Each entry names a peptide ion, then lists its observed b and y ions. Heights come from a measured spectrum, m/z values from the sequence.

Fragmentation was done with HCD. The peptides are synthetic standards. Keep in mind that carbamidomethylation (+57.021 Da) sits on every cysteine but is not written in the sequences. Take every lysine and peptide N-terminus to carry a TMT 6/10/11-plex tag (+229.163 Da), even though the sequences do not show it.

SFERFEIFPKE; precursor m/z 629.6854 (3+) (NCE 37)
1285.678 ... 18 = b8
1138.635 ... 18 = y7
1025.525 ... 12 = b6
991.566 ... 7 = y6
862.524 ... 15 = y5
785.927 ... 7 = y10^2
749.440 ... 43 = y4
691.869 ... 4 = b9^2
647.871 ... 12 = y8^2
643.343 ... 19 = b8^2
602.371 ... 100 = y3
593.313 ... 15 = b3
569.821 ... 8 = y7^2
513.266 ... 34 = b6^2
505.318 ... 11 = y2
464.271 ... 7 = b2
375.211 ... 20 = b4^2
317.202 ... 6 = b1
301.689 ... 9 = y3^2
148.060 ... 2 = y1

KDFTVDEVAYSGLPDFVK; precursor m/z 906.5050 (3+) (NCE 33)
1463.815 ... 3 = b9
1392.777 ... 3 = b8
1325.730 ... 5 = y10
1293.709 ... 3 = b7
1254.693 ... 6 = y9
1164.667 ... 2 = b6
1091.630 ... 11 = y8
1049.640 ... 2 = b5
1004.598 ... 12 = y7
950.571 ... 1 = b4
947.576 ... 4 = y6
942.511 ... 11 = b13^2
885.969 ... 28 = b12^2
857.459 ... 14 = b11^2
834.492 ... 91 = y5
813.943 ... 27 = b10^2
737.440 ... 8 = y4
732.411 ... 100 = b9^2
702.455 ... 4 = b2
696.892 ... 61 = b8^2
647.358 ... 63 = b7^2
622.413 ... 26 = y3
587.428 ... 1 = b1
582.837 ... 40 = b6^2
525.323 ... 5 = b5^2
475.789 ... 4 = b4^2
475.344 ... 11 = y2
474.292 ... 2 = y6^2
425.265 ... 1 = b3^2
417.750 ... 22 = y5^2
376.276 ... 26 = y1
351.731 ... 9 = b2^2

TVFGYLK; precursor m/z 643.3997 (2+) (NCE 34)
955.581 ... 35 = y6
910.524 ... 29 = b6
856.513 ... 66 = y5
797.440 ... 39 = b5
709.445 ... 59 = y4
652.423 ... 28 = y3
634.376 ... 59 = b4
577.355 ... 31 = b3
489.360 ... 49 = y2
430.286 ... 68 = b2
376.276 ... 100 = y1
331.218 ... 87 = b1

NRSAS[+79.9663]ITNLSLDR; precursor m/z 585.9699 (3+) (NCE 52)
818.437 ... 3 = y7
717.389 ... 5 = y6
658.383 ... 6 = b4
603.346 ... 6 = y5
587.346 ... 2 = b3
500.314 ... 2 = b2
490.262 ... 12 = y4
466.264 ... 2 = y8^2
403.230 ... 6 = y3
344.213 ... 15 = b1
329.695 ... 4 = b4^2
294.177 ... 9 = b3^2
290.146 ... 8 = y2
250.661 ... 28 = b2^2
175.119 ... 100 = y1

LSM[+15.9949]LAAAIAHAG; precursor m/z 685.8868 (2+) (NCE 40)
1087.638 ... 22 = b9
1016.601 ... 28 = b8
903.517 ... 100 = b7
832.480 ... 63 = b6
761.443 ... 36 = b5
690.406 ... 40 = b4
610.331 ... 3 = y7
577.322 ... 31 = b3
539.294 ... 3 = y6
468.257 ... 4 = y5
430.286 ... 19 = b2
355.172 ... 24 = y4
343.254 ... 28 = b1
284.135 ... 99 = y3
147.076 ... 3 = y2

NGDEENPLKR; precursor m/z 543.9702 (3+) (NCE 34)
888.390 ... 19 = b6
774.347 ... 43 = b5
728.396 ... 39 = b9^2
645.304 ... 36 = b4
643.849 ... 14 = y9^2
557.825 ... 76 = y7^2
516.262 ... 77 = b3
493.303 ... 32 = y6^2
428.782 ... 100 = y5^2
371.760 ... 20 = y4^2
344.213 ... 7 = b1
266.692 ... 5 = y2^2
175.119 ... 57 = y1